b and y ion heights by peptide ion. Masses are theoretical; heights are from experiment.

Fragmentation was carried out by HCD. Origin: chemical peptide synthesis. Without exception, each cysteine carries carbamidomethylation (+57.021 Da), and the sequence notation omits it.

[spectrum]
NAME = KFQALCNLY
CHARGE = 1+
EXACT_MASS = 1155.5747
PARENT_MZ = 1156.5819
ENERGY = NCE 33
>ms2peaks
> (276.171,160) (b2)
> (404.229,440) (b3)
> (475.266,650) (b4)
> (569.239,110) (y4)
> (588.350,1000) (b5)
> (748.381,570) (b6)
> (862.424,680) (b7)
> (975.508,750) (b8)

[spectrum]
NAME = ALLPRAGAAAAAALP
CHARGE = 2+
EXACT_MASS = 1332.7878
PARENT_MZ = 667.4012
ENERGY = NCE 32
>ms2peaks
> (116.071,300) (y1)
> (185.128,80) (b2)
> (229.155,140) (y2)
> (298.213,60) (b3)
> (411.253,70) (b9(2+))
> (446.772,590) (b10(2+))
> (482.290,1000) (b11(2+))
> (517.809,360) (b12(2+))
> (553.327,40) (b13(2+))
> (750.462,20) (b8)
> (821.499,40) (b9)
> (892.536,130) (b10)
> (963.573,130) (b11)
> (1034.611,90) (b12)
> (1105.648,350) (b13)
> (1218.732,100) (b14)

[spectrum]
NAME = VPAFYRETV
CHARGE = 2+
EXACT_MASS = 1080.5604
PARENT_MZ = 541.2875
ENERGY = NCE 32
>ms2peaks
> (118.086,20) (y1)
> (197.128,150) (b2)
> (219.134,20) (y2)
> (268.166,30) (b3)
> (482.748,40) (b8(2+))
> (491.753,1000) (y8(2+))
> (504.278,50) (y4)
> (667.341,250) (y5)
> (814.409,700) (y6)
> (885.446,890) (y7)
> (982.499,370) (y8)

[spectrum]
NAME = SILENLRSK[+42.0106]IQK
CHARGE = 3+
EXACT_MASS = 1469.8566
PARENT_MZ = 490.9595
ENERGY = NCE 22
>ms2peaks
> (201.123,100) (b2)
> (514.814,20) (y8(2+))
> (579.336,110) (y9(2+))
> (635.878,1000) (y10(2+))
> (692.420,10) (y11(2+))

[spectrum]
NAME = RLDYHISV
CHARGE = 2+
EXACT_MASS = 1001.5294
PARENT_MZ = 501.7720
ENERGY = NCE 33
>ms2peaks
> (118.086,30) (y1)
> (205.118,150) (y2)
> (318.202,20) (y3)
> (343.174,740) (b5(2+))
> (385.219,300) (b3)
> (399.716,70) (b6(2+))
> (443.233,220) (b7(2+))
> (548.283,670) (b4)
> (685.342,1000) (b5)
> (798.426,50) (b6)

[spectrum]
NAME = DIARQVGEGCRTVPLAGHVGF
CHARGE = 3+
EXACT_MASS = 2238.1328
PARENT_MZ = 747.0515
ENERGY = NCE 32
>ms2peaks
> (166.086,30) (y1)
> (223.108,30) (y2)
> (229.118,10) (b2)
> (294.150,10) (y6(2+))
> (322.176,20) (y3)
> (459.235,20) (y4)
> (516.257,20) (y5)
> (621.804,20) (b11(2+))
> (672.328,20) (b12(2+))
> (685.854,10) (y13(2+))
> (721.862,90) (b13(2+))
> (797.430,20) (y8)
> (826.930,80) (b15(2+))
> (862.449,130) (b16(2+))
> (869.448,40) (b8)
> (890.960,1000) (b17(2+))
> (959.489,130) (b18(2+))

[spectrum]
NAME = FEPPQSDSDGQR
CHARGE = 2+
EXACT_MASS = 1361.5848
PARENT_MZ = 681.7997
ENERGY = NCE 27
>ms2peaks
> (277.118,30) (b2)
> (360.199,20) (y3)
> (495.218,60) (y9(2+))
> (543.744,1000) (y10(2+))
> (562.258,10) (y5)
> (764.317,10) (y7)
> (989.428,40) (y9)
> (1086.481,50) (y10)

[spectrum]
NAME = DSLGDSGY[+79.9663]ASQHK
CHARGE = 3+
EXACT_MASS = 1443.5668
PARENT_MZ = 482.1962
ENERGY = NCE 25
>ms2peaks
> (147.113,20) (y1)
> (203.066,150) (b2)
> (284.172,40) (y2)
> (373.172,20) (b4)
> (435.679,80) (y7(2+))
> (479.195,250) (y8(2+))
> (499.262,50) (y4)
> (536.708,150) (y9(2+))
> (565.219,1000) (y10(2+))
> (570.299,70) (y5)
> (621.761,460) (y11(2+))
> (665.277,20) (y12(2+))
> (813.329,50) (y6)
> (870.351,70) (y7)
> (957.383,50) (y8)

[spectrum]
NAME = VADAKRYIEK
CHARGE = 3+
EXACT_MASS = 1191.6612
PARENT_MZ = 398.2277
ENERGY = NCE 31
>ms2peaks
> (147.113,150) (y1)
> (171.113,80) (b2)
> (276.155,80) (y2)
> (286.140,20) (b3)
> (418.753,40) (y6(2+))
> (454.272,420) (y7(2+))
> (511.785,470) (y8(2+))
> (547.304,1000) (y9(2+))
> (552.303,20) (y4)
> (708.404,50) (y5)
> (836.499,20) (y6)
> (907.536,20) (y7)